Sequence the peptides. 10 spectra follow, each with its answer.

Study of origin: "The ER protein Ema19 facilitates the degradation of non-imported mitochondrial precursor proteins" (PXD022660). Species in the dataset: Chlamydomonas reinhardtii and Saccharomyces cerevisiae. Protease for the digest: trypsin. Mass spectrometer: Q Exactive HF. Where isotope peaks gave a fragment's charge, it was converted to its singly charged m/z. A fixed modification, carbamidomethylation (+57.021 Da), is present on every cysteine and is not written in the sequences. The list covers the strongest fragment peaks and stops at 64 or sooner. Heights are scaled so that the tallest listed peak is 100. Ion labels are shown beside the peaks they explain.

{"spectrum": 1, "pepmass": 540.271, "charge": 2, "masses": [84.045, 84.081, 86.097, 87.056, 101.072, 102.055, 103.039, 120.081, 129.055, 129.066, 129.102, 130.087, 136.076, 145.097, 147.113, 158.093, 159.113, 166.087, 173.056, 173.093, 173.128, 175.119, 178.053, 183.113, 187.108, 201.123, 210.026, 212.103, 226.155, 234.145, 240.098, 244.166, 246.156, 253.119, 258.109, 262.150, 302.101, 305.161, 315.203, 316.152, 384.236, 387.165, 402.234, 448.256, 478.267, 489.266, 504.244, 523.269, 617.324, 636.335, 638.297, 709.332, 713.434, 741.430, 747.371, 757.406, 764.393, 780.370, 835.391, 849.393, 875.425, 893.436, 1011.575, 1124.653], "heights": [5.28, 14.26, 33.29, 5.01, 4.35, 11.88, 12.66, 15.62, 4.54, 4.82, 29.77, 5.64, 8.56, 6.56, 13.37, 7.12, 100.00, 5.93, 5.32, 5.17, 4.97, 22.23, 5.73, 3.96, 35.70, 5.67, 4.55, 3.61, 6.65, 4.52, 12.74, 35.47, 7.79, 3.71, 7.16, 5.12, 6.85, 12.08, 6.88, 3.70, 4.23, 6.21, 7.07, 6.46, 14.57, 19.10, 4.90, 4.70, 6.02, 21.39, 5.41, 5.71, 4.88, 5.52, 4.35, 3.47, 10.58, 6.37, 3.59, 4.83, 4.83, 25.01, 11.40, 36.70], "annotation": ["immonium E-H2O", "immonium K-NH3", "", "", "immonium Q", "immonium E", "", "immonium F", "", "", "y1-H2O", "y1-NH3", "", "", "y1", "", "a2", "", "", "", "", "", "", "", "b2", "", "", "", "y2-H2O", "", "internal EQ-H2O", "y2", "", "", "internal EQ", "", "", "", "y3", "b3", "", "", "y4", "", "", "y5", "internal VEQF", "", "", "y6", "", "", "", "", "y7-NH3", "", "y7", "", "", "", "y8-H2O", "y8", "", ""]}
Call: SVEQFSSAPK (high)
Theoretical neutral mass: 1078.5295 Da | Species: Saccharomyces cerevisiae | Order not fixed by the main ion series: S1-V2

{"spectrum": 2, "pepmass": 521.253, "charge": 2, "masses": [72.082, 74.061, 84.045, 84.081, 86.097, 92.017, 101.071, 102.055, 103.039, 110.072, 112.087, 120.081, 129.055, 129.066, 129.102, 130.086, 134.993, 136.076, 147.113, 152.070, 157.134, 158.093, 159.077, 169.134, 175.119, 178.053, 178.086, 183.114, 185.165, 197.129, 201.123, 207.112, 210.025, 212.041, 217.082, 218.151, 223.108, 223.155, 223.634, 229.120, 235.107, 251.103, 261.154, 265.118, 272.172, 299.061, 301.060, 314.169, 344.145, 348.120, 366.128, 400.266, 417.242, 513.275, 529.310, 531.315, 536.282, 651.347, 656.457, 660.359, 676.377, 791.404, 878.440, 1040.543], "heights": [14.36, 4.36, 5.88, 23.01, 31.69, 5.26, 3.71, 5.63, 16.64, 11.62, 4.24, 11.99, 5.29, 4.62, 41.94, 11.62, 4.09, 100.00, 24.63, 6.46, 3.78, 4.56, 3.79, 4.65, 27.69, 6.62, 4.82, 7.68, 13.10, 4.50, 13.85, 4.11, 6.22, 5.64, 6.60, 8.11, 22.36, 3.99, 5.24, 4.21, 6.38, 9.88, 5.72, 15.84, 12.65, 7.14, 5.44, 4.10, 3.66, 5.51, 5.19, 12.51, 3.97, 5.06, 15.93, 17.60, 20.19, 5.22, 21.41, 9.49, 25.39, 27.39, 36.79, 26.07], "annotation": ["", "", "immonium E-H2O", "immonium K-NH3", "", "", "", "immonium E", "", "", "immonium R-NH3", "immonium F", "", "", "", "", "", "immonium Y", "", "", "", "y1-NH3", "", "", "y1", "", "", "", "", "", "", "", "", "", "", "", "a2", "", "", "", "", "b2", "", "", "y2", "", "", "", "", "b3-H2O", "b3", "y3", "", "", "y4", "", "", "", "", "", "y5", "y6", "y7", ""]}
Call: YSDFEKPR (high)
Theoretical neutral mass: 1040.4927 Da | Species: Saccharomyces cerevisiae | Order not fixed by the main ion series: none

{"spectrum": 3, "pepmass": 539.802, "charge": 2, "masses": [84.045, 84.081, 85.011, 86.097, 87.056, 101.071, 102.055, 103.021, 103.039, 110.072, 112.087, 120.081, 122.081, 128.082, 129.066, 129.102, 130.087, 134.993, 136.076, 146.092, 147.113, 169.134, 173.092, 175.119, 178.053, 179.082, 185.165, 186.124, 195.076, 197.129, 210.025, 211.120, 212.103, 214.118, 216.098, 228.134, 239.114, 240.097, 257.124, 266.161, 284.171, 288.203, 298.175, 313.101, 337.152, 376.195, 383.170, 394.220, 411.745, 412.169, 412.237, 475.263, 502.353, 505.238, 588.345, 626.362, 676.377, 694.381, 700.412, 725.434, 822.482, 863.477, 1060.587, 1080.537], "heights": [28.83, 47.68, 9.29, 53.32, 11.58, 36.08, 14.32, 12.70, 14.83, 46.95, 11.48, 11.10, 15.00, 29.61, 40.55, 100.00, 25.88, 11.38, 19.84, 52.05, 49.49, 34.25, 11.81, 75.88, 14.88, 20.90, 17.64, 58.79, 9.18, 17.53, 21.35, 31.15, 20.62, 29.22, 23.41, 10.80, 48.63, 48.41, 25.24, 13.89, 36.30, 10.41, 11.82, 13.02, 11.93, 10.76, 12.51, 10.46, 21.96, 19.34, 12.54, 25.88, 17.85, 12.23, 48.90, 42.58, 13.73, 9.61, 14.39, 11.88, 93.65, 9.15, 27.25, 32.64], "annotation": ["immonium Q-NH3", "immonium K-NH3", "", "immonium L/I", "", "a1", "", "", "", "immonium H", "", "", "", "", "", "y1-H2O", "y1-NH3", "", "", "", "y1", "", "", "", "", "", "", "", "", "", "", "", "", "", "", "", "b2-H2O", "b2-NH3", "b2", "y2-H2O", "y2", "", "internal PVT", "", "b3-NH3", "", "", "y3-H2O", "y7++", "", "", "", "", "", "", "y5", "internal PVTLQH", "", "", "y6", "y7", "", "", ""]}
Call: QQPVTLQHK (high)
Theoretical neutral mass: 1077.5931 Da | Species: Saccharomyces cerevisiae | Order not fixed by the main ion series: T5-Q7

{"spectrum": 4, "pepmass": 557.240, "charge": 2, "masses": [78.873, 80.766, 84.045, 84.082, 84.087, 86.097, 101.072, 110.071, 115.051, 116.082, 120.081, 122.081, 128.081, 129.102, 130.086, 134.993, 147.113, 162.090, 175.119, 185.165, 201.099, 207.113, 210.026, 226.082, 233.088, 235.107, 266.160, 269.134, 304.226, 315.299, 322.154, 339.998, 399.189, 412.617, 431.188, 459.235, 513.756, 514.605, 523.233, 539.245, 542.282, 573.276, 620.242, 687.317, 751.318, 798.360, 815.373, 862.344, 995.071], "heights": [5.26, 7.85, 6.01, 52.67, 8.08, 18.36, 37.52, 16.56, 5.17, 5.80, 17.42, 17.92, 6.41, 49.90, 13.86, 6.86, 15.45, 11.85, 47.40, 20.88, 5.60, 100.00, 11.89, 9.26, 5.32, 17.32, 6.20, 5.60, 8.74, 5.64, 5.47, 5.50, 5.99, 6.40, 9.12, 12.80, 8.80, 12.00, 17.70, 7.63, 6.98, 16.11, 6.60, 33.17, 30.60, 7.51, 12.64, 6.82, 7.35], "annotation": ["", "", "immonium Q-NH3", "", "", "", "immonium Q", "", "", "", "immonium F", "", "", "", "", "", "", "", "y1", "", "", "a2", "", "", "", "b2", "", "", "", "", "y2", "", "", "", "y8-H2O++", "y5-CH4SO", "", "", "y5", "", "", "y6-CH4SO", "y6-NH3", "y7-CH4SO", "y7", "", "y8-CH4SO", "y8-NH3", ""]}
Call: SFQNNGGSM(+15.99)R (high)
Theoretical neutral mass: 1112.4669 Da | Species: Saccharomyces cerevisiae | Order not fixed by the main ion series: S1-F2, G6-S8

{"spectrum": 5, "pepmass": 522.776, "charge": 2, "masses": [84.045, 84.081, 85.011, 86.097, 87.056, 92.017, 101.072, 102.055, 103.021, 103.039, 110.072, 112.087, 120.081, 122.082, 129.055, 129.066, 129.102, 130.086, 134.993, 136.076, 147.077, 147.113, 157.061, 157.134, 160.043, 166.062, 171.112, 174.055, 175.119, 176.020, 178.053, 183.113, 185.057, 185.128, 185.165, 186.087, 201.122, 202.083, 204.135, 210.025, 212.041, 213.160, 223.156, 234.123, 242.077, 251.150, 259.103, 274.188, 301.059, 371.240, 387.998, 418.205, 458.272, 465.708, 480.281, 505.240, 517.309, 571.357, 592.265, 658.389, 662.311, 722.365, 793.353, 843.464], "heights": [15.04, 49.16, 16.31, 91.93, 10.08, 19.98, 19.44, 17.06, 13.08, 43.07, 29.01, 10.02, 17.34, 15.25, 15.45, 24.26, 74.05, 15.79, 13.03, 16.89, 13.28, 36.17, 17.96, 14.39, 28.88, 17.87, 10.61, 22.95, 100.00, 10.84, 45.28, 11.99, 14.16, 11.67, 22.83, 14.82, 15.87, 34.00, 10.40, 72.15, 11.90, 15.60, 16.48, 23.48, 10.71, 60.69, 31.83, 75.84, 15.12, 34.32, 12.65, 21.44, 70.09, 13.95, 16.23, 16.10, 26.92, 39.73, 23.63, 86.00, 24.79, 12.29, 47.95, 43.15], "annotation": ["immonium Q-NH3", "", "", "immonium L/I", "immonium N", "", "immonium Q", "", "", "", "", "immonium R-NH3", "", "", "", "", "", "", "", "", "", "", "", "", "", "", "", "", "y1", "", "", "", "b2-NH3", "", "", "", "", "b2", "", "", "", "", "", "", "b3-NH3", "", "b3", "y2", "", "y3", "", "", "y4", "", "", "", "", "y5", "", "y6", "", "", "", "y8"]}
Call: SNGQSLSPVR (high)
Theoretical neutral mass: 1043.5360 Da | Species: Saccharomyces cerevisiae | Order not fixed by the main ion series: S1-N2

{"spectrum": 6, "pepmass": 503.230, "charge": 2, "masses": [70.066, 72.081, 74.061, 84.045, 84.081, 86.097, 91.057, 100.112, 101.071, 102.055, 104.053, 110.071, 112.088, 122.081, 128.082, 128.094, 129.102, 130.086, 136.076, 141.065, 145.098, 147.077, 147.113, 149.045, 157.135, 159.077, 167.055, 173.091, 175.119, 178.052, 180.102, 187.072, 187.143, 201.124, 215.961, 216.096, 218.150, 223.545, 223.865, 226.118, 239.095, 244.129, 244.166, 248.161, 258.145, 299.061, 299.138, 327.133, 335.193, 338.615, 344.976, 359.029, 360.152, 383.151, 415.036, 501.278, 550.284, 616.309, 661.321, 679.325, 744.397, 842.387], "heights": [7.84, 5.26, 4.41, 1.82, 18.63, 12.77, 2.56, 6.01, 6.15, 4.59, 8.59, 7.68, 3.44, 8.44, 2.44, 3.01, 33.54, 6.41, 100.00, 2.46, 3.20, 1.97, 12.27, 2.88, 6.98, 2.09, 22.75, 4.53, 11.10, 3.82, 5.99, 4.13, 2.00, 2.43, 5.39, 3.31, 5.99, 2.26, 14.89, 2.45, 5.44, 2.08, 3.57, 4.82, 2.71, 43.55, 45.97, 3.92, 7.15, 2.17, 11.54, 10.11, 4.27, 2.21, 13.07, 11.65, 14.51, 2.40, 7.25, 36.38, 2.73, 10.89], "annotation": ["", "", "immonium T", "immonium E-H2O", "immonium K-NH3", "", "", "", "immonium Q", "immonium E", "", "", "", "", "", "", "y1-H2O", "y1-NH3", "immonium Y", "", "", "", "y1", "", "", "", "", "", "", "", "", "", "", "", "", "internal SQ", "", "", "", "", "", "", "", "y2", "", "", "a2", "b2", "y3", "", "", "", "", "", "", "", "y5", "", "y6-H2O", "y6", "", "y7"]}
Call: YYESQSTK (high)
Theoretical neutral mass: 1004.4451 Da | Species: Saccharomyces cerevisiae | Order not fixed by the main ion series: S4-Q5

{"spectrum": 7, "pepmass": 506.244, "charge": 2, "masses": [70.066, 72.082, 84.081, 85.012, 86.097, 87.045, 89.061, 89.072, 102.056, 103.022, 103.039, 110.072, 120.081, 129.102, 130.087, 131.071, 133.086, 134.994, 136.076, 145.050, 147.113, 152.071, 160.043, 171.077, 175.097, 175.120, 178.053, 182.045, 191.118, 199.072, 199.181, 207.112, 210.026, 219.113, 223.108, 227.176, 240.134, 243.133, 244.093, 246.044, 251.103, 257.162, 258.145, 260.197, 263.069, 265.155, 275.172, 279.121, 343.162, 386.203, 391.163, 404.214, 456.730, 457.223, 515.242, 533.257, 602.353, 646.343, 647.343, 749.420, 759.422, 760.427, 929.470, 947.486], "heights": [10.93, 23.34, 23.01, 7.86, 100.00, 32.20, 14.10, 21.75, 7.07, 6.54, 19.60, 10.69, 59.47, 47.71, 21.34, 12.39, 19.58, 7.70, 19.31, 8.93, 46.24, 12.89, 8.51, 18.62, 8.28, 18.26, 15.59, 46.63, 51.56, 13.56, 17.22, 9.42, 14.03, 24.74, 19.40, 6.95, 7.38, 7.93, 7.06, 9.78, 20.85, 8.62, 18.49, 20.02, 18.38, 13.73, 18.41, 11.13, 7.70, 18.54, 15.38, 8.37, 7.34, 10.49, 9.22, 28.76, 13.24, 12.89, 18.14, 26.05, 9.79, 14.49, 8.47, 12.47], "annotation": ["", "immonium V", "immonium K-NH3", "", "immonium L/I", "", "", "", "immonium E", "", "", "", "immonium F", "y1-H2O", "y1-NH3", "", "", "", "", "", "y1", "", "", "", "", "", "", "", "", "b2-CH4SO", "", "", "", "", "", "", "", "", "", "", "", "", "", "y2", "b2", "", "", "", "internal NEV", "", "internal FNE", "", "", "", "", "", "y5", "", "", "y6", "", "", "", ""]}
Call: DM(+15.99)FNEVLK (high)
Theoretical neutral mass: 1010.4743 Da | Species: Saccharomyces cerevisiae | Order not fixed by the main ion series: D1-M2, N4-V6

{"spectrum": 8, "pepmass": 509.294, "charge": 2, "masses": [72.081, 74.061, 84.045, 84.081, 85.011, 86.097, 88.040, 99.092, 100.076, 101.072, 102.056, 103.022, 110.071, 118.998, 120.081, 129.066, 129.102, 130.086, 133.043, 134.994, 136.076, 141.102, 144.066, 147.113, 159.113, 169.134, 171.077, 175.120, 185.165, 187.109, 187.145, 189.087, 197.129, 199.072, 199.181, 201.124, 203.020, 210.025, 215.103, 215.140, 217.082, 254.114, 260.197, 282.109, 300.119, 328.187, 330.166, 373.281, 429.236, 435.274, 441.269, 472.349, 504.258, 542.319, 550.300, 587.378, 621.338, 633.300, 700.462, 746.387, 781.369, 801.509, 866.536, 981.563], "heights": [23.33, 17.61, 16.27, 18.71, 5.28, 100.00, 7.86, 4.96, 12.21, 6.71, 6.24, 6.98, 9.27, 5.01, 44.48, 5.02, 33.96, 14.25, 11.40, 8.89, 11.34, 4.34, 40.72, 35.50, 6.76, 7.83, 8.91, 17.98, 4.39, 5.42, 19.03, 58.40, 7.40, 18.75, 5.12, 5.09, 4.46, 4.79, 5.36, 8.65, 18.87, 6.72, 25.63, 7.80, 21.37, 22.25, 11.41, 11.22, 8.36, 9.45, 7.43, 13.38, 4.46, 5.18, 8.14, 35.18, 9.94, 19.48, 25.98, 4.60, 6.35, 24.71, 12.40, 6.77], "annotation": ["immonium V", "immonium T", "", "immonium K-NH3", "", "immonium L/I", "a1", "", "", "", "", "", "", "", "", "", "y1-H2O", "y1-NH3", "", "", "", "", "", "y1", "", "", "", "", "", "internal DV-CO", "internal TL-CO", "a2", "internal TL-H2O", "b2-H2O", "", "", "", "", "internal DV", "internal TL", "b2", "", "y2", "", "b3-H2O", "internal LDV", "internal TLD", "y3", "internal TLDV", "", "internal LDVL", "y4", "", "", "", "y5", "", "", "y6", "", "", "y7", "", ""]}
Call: DTTLDVLLK (high)
Theoretical neutral mass: 1016.5754 Da | Species: Saccharomyces cerevisiae | Order not fixed by the main ion series: D1-T2

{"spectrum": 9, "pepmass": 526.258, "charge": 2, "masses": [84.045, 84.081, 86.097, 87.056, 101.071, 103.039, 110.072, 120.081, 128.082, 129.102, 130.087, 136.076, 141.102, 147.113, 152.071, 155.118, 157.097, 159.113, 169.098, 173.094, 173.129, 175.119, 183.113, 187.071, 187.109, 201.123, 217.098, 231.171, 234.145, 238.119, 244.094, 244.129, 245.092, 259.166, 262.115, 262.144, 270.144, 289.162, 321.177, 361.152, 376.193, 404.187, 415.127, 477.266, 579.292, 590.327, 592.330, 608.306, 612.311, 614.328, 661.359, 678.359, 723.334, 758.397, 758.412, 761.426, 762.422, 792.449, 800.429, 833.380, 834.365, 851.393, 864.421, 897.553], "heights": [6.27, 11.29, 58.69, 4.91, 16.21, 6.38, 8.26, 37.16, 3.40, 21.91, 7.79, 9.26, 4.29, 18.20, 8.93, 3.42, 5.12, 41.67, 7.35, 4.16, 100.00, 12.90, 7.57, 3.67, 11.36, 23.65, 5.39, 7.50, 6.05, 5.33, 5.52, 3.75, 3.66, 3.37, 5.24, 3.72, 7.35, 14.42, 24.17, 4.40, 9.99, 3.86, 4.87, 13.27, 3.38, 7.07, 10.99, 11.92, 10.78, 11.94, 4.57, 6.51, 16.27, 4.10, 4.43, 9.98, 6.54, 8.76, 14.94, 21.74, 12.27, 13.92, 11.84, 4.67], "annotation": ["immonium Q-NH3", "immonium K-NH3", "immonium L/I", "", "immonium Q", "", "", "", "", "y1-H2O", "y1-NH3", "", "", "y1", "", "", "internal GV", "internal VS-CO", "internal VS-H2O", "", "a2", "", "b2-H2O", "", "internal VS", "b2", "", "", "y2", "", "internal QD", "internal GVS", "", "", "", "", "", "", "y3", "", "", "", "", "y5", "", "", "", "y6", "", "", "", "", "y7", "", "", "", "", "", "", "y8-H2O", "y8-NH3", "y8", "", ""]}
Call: SLQDMGVSSK (high)
Theoretical neutral mass: 1050.5016 Da | Species: Saccharomyces cerevisiae | Order not fixed by the main ion series: S1-L2, G6-V7

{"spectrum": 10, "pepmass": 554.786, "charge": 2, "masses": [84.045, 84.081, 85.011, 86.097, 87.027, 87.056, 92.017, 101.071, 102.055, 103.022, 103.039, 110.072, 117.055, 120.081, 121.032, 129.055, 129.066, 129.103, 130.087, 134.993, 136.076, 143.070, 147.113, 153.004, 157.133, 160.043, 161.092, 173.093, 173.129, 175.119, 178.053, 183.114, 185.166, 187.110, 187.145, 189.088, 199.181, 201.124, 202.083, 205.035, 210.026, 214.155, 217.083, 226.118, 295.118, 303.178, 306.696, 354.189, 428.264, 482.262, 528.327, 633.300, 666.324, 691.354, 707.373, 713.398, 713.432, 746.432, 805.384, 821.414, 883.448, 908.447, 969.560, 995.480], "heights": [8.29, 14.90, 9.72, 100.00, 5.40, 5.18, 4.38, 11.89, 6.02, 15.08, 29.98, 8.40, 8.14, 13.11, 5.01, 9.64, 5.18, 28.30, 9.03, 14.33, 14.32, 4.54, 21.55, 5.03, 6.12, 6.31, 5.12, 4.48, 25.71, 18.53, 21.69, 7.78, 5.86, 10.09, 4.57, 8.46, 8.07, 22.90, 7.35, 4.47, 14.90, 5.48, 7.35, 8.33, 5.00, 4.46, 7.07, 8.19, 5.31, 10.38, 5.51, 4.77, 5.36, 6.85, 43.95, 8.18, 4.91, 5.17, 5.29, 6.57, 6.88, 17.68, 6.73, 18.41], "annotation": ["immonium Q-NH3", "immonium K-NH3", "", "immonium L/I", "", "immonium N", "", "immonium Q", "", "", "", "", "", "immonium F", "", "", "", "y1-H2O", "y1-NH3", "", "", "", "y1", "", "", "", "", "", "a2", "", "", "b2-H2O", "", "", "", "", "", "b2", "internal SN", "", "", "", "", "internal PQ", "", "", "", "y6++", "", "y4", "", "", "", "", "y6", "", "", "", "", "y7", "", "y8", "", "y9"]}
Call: ISSNPQSFTK (high)
Theoretical neutral mass: 1107.5560 Da | Species: Saccharomyces cerevisiae | Order not fixed by the main ion series: P5-Q6, S7-T9